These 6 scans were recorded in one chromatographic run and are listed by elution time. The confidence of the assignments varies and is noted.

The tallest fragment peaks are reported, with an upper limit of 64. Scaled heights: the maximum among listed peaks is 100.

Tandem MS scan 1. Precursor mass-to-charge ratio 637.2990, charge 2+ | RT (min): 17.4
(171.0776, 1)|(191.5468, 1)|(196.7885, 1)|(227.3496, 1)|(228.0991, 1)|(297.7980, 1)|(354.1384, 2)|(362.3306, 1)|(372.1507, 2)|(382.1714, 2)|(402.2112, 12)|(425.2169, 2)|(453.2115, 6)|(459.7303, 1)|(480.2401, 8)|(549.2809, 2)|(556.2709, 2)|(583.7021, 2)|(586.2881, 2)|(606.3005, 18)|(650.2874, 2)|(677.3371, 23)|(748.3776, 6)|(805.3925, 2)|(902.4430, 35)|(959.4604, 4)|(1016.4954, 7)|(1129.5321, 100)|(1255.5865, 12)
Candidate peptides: {"GSP[Oxidation]GGPGAAGFP[Oxidation]GGR": "likely, 75%"}
Annotation:
m/z 1129.5321: y13
m/z 902.4430: y10
m/z 677.3371: y7
m/z 606.3005: y6
m/z 402.2112: y4
m/z 480.2401: y11²⁺
m/z 1016.4954: y12
m/z 748.3776: y8
m/z 453.2115: internal P[Oxidation]GGPGA
m/z 959.4604: y11
m/z 805.3925: y9
m/z 549.2809: y5
m/z 354.1384: b5-H2O
m/z 650.2874: b9-H2O
m/z 382.1714: internal P[Oxidation]GGPG
m/z 372.1507: b5
m/z 228.0991: internal P[Oxidation]GG
m/z 171.0776: internal P[Oxidation]G

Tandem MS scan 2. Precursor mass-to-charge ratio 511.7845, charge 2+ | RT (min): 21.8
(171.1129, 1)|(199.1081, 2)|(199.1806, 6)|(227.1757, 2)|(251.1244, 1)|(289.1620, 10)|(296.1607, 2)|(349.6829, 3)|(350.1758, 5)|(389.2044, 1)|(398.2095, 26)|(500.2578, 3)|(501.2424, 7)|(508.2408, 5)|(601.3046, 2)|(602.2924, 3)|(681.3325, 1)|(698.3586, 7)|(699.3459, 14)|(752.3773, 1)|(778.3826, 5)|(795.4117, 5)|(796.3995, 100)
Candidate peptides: {"LLPPTPN[Deamidated]NR": "very likely, 95%"}
Calculated monoisotopic mass: 1021.5556 Da
Explained intensity: 77%
Backbone bonds with an ion: 5 of 8
Protein: Collagen alpha-1(VI) chain (COL6A1, E1BI98)
Residues whose order the peaks leave open: P6-N7, N8-R9
Annotation:
m/z 796.3995: y7
m/z 699.3459: y6
m/z 289.1620: y2
m/z 501.2424: y4
m/z 199.1806: a2
m/z 778.3826: y7-H2O
m/z 508.2408: internal PPTPN[Deamidated]
m/z 350.1758: y6²⁺
m/z 602.2924: y5
m/z 199.1081: internal PT
m/z 227.1757: b2
m/z 296.1607: internal PPT
m/z 171.1129: internal PT-CO
m/z 681.3325: y6-H2O
m/z 251.1244: y4²⁺

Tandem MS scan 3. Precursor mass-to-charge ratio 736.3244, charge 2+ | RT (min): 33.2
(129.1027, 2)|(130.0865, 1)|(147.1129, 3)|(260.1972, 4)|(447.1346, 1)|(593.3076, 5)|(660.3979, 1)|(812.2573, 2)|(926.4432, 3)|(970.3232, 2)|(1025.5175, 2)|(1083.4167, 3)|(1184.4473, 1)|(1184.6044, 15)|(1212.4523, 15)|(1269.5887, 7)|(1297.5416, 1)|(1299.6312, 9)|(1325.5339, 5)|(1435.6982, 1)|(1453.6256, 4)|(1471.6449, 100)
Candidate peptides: {"SDDEVEDSAIELK and a sodium ion in place of a proton (+21.982 Da), position not fixed by the fragments": "very likely, 90%"}
Protein: Collagen alpha-3(VI) chain (COL6A3, E1BB91)
Annotation:
m/z 1471.6449: precursor
m/z 1212.4523: b11
m/z 1269.5887: y11
m/z 1325.5339: b12
m/z 260.1972: y2
m/z 926.4432: y8
m/z 1083.4167: b10
m/z 147.1129: y1
m/z 812.2573: b7
m/z 1025.5175: y9
m/z 129.1027: y1-H2O
m/z 970.3232: b9
m/z 130.0865: y1-NH3
m/z 1297.5416: a12
m/z 660.3979: y6
m/z 447.1346: b4

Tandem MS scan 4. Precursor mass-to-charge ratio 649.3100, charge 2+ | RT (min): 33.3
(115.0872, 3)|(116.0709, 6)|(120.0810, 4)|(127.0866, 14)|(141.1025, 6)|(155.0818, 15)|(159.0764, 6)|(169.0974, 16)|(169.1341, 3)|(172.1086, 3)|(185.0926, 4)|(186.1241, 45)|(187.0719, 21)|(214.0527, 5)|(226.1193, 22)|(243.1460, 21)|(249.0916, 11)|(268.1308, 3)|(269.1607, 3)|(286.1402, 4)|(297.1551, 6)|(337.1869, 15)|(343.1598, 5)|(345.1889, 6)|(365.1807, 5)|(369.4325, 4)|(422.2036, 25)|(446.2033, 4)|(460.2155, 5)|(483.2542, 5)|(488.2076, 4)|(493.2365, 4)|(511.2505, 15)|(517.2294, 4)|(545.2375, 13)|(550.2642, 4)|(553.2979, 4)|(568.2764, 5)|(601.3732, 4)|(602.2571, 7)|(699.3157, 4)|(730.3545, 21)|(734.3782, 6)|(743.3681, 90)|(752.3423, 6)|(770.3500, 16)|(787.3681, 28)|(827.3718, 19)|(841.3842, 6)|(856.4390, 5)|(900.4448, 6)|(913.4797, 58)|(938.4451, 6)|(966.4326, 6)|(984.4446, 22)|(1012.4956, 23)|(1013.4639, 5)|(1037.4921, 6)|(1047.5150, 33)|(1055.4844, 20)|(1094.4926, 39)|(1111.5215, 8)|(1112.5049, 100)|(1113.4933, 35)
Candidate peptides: {"GEVGPAGPNGFAGPA": "likely, 75%"}
Annotation:
m/z 1094.4926: b13-NH3
m/z 787.3681: y9
m/z 422.2036: b5-H2O
m/z 1012.4956: y12
m/z 226.1193: y3-H2O
m/z 187.0719: b2
m/z 730.3545: y8
m/z 770.3500: y9-NH3
m/z 169.0974: y2-H2O
m/z 511.2505: b6
m/z 1111.5215: b13
m/z 297.1551: y4-H2O
m/z 966.4326: b11-NH3
m/z 938.4451: y11-NH3
m/z 159.0764: a2
m/z 841.3842: y10-NH3
m/z 343.1598: b4
m/z 568.2764: b7
m/z 483.2542: a6
m/z 550.2642: b7-H2O
m/z 286.1402: b3
m/z 493.2365: b6-H2O
m/z 120.0810: immonium F
m/z 268.1308: b3-H2O

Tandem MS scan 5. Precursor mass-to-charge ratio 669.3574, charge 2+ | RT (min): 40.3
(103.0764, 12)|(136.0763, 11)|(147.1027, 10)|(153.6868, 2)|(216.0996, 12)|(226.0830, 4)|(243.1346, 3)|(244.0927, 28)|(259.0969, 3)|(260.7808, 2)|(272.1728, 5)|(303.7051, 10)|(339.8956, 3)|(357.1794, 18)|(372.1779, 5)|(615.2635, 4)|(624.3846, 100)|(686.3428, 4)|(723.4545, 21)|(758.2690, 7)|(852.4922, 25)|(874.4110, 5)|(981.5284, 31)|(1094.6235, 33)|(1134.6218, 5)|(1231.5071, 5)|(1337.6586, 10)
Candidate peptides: {"N[Deamidated]QLEEVPAALPR": "likely, 70%", "NQ[Deamidated]LEEVPAALPR": "long shot, 30%"}
These differ only in where the modification sits.
Protein: Prolargin (PRELP, Q9GKN8)
Annotation for the first candidate:
m/z 624.3846: y6
m/z 1094.6235: y10
m/z 981.5284: y9
m/z 244.0927: b2
m/z 852.4922: y8
m/z 723.4545: y7
m/z 357.1794: b3
m/z 216.0996: a2
m/z 372.1779: internal LEE
m/z 272.1728: y2
m/z 226.0830: b2-H2O
m/z 615.2635: b5
m/z 243.1346: internal LE

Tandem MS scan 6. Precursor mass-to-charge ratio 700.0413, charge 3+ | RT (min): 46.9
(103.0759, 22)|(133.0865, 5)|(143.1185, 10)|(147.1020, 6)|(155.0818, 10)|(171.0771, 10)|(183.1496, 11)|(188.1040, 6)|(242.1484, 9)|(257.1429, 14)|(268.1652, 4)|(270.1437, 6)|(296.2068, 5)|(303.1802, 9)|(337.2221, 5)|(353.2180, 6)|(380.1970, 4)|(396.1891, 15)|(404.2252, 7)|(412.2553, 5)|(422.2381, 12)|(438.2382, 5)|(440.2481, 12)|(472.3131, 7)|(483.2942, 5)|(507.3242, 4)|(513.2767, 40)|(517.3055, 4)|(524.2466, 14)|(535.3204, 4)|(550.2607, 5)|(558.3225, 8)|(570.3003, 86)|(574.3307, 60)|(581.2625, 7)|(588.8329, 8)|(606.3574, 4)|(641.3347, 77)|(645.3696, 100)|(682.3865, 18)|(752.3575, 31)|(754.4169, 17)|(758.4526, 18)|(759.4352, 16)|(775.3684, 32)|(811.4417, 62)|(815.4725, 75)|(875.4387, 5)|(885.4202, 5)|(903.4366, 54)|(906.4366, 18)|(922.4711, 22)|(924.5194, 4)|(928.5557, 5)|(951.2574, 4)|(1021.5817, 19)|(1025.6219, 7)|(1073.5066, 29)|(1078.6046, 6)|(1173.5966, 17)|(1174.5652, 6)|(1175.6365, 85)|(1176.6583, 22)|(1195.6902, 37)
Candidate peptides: {"GAP[Oxidation]GPQGPPGAP[Oxidation]GPLGIAGLTGAR": "likely, 70%"}
Annotation:
m/z 645.3696: y7
m/z 815.4725: y9
m/z 574.3307: y6
m/z 903.4366: b11
m/z 1195.6902: y13
m/z 775.3684: b9
m/z 1073.5066: b13
m/z 758.4526: y8
m/z 759.4352: y17²⁺
m/z 396.1891: b5
m/z 524.2466: b6
m/z 242.1484: internal GIA
m/z 303.1802: y3
m/z 581.2625: b7
m/z 1025.6219: y11
m/z 404.2252: y4
m/z 928.5557: y10
m/z 875.4387: a11
m/z 885.4202: b11-H2O
m/z 550.2607: internal P[Oxidation]GPQGP
m/z 438.2382: internal P[Oxidation]GPLG
m/z 268.1652: internal GPL
m/z 517.3055: y5

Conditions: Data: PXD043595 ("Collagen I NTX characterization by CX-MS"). The sample was taken from Bos taurus. The sample was digested using trypsin. Analysis was carried out on Q Exactive HF.